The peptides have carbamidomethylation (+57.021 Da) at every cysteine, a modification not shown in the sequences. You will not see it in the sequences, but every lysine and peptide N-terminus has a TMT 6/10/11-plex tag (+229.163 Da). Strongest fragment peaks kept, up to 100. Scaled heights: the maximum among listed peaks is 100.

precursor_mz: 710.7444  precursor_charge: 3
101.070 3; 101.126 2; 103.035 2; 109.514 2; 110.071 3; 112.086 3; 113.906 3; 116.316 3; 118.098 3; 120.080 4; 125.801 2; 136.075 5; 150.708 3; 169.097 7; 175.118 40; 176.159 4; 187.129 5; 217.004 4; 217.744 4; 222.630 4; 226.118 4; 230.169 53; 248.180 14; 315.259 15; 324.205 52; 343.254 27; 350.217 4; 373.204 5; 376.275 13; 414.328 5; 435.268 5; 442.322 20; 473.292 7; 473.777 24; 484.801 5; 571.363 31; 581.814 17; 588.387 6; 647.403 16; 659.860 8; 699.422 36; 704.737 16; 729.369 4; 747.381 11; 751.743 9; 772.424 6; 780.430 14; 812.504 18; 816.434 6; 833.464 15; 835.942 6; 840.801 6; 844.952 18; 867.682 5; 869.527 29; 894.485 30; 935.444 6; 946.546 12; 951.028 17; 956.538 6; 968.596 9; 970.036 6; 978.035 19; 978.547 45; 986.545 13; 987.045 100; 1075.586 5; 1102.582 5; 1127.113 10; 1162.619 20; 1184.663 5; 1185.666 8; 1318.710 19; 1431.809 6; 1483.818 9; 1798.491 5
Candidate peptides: {"LVEQLGVSELADKDR": "confident, 99%"}
Modifications: only the fixed ones; Error: +0.7 ppm; Backbone bonds with an ion: 12 of 14; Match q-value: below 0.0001; Protein: acetyl-CoA carboxylase (ACACB, A0ABI8AE72); Position in protein: 2256-2270; Protein's organism: Felis catus; Order not shown by the fragments: A11-D12, K13-D14
Peak identities:
101.070  imm Q
112.086  imm R-17
175.118  y_1
230.169  cleaved tag
315.259  a_1
324.205  y_3^2+
343.254  b_1
373.204  y_4-17^2+
414.328  a_2
442.322  b_2
473.292  DK internal
473.777  y_6^2+
571.363  b_3
581.814  y_8^2+
647.403  y_3
659.860  y_10^2+
699.422  b_4
704.737  precursor-18^3+
780.430  y_12^2+
812.504  b_5
816.434  y_5-17
833.464  y_5
835.942  y_13-18^2+
844.952  y_13^2+
869.527  b_6
894.485  y_14^2+
946.546  y_6
968.596  b_7
970.036  b_14-17^2+
978.547  b_14^2+
1075.586  y_7
1162.619  y_8
1184.663  b_9
1318.710  y_10
1483.818  b_12

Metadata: The sample was prepared from Felis catus. Conditions of this sample: material: kidney cortex. Digest: trypsin. Recorded on Orbitrap Fusion Lumos.